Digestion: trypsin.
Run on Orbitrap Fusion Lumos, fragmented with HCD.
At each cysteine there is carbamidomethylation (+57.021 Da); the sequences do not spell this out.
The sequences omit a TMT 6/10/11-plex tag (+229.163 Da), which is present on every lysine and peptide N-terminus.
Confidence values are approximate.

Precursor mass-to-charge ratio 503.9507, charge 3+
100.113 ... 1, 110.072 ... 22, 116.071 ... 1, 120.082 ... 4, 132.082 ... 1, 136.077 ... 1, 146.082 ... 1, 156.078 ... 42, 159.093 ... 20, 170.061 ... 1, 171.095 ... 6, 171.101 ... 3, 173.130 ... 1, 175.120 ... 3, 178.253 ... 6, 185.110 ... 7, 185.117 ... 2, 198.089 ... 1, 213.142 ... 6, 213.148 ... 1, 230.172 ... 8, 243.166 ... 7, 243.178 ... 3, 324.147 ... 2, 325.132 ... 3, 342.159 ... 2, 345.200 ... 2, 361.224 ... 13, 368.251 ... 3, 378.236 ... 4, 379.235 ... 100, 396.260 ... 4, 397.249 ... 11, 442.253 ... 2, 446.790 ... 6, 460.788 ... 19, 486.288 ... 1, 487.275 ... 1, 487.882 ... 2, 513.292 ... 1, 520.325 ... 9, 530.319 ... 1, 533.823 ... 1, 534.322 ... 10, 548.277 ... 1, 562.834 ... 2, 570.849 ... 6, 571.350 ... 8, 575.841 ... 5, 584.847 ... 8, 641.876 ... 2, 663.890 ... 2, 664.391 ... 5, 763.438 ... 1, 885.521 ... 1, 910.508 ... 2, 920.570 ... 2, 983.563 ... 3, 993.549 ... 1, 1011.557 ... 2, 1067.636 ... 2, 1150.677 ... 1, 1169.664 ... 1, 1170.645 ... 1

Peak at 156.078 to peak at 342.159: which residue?
Taking the difference yields 186.081, in agreement with tryptophan (W), residue mass 186.079.

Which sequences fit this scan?
FKGEFTWH
How sure: 98%

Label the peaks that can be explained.
y1 = 156.078, y2 = 342.159, b4 = 920.570, b4²⁺ = 460.788, b5 = 1067.636, b5²⁺ = 534.322, b6²⁺ = 584.847, y2-H2O = 324.147, b6-H2O = 1150.677, b6-H2O²⁺ = 575.841, imm. H = 110.072, imm. F = 120.082, imm. W = 159.093, whole tag = 230.172

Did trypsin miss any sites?
1: after K2.

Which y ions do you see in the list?
y1 and y2.

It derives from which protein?
Cupin 2 conserved barrel domain protein (Dhaf_4683, B8FXS9), residues 40 to 47.

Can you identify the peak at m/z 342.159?
The ion observed at m/z 342.159 is y2. It represents the last 2 residues (WH), charge 1+.